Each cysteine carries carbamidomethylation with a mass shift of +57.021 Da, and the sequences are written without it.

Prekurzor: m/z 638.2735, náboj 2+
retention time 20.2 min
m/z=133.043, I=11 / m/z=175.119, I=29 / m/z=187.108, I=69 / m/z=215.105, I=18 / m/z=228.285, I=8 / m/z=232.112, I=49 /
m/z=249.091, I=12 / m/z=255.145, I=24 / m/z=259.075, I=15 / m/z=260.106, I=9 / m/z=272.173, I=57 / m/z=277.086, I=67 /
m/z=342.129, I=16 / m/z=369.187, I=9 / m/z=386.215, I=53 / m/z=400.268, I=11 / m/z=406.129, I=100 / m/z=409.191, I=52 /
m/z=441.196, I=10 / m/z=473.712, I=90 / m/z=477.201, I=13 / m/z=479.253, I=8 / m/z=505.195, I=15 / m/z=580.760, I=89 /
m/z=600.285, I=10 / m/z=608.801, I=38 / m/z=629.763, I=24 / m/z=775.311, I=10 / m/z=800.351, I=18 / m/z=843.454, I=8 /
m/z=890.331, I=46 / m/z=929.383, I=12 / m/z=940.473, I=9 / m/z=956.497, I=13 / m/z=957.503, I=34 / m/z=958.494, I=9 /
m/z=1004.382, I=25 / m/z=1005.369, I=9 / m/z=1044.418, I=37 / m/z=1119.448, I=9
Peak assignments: 175.119: y1; 272.173: y2; 386.215: y3; 409.191: y6++; 473.712: y7++; 580.760: y9++; 215.105: b2; 775.311: b6; 890.331: b7; 1004.382: b8; 255.145: y2-NH3; 369.187: y3-NH3; 800.351: y6-NH3; 929.383: y7-NH3; 1044.418: y8-NH3; 187.108: a2; 629.763: prec-NH3++; 133.043: immonium C(cam)
Interpretation: DVDECRDNPR - 0.99
Mods: only the fixed ones; Molecular formula: C48H78N18O21S; Theoretical neutral mass: 1274.5310 Da; Explained intensity: 59%; Bond coverage: 8 of 9; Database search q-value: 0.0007; Observed mass: 1274.532 Da

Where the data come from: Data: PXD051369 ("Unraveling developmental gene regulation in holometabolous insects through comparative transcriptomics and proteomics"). The sample derives from Bombyx mori. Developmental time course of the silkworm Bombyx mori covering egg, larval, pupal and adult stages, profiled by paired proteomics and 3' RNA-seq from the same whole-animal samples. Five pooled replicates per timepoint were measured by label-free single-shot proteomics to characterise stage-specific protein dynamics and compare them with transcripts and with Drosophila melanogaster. Experimental condition: material: whole animal; time: pupa, day 3 post-pupation; stage: pupa. Proteins were cut into peptides with trypsin. Recorded with HCD fragmentation (instrument: Orbitrap Exploris 480).